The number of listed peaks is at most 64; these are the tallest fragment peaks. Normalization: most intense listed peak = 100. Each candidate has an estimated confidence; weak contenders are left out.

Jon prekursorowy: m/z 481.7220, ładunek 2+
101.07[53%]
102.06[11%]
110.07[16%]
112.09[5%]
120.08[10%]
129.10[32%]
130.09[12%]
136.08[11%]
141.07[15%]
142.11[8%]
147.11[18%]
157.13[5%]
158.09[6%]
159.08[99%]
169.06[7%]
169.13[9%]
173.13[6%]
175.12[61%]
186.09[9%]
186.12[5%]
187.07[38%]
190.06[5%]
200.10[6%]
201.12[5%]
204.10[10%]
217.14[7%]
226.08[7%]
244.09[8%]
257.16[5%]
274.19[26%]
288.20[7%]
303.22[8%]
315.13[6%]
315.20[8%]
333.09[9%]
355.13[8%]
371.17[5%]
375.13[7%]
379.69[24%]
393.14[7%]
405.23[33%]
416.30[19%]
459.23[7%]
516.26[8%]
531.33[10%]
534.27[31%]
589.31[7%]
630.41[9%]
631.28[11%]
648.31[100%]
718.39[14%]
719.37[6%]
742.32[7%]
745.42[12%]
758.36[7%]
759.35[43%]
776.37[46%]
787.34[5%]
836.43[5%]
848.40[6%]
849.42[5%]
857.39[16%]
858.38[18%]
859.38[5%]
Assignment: DAQNEMVR
Probability: 0.99
Mods: none
Calculated mass: 961.4287 Da
Precursor mass error: +0.7 ppm
Matched intensity: 61%
Backbone bonds with an ion: 6 of 7
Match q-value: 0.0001
Protein: 26S proteasome non-ATPase regulatory subunit 1 (A0A8R2AM35)
Position in protein: 471-478
Neutral mass: 961.429 Da
Order not fixed by the main ion series: D1-A2
Annotated peaks:
175.12 → y1
274.19 → y2
405.23 → y3
534.27 → y4
648.31 → y5
776.37 → y6
187.07 → b2
315.13 → b3
158.09 → y1-NH3
257.16 → y2-NH3
516.26 → y4-H2O
758.36 → y6-H2O
759.35 → y6-NH3
379.69 → y6-H2O 2+
169.06 → b2-H2O
159.08 → a2
200.10 → int AQ
226.08 → int NE-H2O
244.09 → int NE
375.13 → int NEM
101.07 → Imm-Q
102.06 → Imm-E
112.09 → Imm-R-NH3

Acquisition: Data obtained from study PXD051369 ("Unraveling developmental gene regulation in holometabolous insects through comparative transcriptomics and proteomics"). Taxonomy: Bombyx mori. Sample conditions: material: whole animal; time: pupa, day 3 post-pupation; stage: pupa. The peptides come from proteins digested with trypsin. These are HCD spectra acquired on Orbitrap Exploris 480.